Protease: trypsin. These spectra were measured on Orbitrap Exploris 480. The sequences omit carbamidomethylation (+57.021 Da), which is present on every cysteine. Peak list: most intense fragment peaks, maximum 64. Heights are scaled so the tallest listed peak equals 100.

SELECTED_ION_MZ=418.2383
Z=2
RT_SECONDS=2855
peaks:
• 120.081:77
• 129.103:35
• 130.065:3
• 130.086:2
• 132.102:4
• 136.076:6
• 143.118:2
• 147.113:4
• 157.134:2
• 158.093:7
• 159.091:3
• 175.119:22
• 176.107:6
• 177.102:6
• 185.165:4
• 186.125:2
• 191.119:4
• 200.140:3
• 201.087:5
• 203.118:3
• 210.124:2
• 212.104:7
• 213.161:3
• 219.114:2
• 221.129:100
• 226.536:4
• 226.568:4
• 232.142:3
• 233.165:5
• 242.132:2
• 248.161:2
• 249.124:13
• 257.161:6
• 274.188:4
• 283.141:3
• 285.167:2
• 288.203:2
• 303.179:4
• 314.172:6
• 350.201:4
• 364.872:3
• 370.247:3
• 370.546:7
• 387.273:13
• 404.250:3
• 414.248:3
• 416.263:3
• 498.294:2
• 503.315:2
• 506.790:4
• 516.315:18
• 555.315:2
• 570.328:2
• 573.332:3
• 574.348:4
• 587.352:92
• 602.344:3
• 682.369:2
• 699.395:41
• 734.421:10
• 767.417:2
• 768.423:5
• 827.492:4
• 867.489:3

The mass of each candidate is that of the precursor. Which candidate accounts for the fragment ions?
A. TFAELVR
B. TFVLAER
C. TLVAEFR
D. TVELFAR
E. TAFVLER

Answer: A
Matched b and y ions by option: 7 for A, 4 for B, 2 for C, 2 for D and 3 for E.

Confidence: confident, 99%
Matched peaks: imm. F 120.08; y1-NH3 158.09; y1 175.12; internal LV-CO 185.17; internal FA-CO 191.12; internal AE 201.09; internal LV 213.16; internal FA 219.11; a2 221.13; b2 249.12; y2-NH3 257.16; y2 274.19; internal AEL 314.17; y3-NH3 370.25; y3 387.27; y4 516.32; y5-NH3 570.33; y5 587.35; y6 734.42